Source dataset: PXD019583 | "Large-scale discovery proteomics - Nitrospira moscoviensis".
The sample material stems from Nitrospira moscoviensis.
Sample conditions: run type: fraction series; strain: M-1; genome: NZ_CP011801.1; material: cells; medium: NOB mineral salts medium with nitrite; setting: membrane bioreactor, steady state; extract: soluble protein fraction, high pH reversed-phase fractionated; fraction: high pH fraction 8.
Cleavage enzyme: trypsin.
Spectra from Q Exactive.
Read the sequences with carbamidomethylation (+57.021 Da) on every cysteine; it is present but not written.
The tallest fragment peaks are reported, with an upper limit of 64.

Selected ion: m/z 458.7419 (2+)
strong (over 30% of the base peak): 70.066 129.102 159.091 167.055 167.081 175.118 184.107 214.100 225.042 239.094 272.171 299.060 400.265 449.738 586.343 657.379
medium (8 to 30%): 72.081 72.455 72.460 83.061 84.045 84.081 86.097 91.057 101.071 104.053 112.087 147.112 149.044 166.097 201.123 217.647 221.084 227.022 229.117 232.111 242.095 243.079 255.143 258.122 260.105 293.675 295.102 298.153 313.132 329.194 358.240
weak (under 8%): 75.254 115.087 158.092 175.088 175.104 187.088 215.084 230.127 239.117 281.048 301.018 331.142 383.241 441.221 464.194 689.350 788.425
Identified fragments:
y1 +R 175.118
y2 +P 272.171
y3 +K 400.265
y4 +W 586.343
y4^2 293.675
y5 +A 657.379
y5^2 329.194
y6 +M 788.425
b2 +QM 260.105
b3 +A 331.142
y1-17 158.092
y2-17 255.143
y3-17 383.241
b2-18 242.095
b2-17 243.079
b3-18 313.132
a1 101.071
a2 232.111
prec-18^2 449.738
int AW-28 230.127
int AW 258.122
Imm-P 70.066
Imm-Q-17 84.045
Imm-K-17 84.081
Imm-M 104.053
Imm-R-17 112.087
Imm-W 159.091
Best hit: QMAWKPR - almost certain, 99%
PTMs: none
Calculated mass: 915.4749 Da
Bond coverage: 6 of 6
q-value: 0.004
Protein's organism: Nitrospira moscoviensis
Specificity: one end was not made by the enzyme
Order taken from the database: none